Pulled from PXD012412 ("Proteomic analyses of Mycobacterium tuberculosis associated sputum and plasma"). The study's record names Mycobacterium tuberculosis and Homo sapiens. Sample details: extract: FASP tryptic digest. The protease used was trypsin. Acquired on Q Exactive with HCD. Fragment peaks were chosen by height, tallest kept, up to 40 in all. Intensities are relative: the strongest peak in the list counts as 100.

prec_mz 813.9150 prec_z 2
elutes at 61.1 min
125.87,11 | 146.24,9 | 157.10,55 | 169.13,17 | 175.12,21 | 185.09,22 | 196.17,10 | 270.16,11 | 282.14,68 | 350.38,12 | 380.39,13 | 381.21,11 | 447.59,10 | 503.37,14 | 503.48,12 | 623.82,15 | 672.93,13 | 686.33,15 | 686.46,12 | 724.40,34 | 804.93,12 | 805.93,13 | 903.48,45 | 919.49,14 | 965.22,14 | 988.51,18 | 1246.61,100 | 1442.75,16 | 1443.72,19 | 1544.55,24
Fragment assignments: y1 175.12, y9 919.49, y12 1246.61, y12^2+ 623.82, y14 1442.75, b2 185.09, b3 282.14, b4 381.21, a2 157.10, prec-H2O^2+ 804.93
Putative peptide: SPPVPTEGSESSLALR
Confidence: more likely than not, 80%
Also possible: something else, less likely, 20%
Measured neutral mass: 1625.815 Da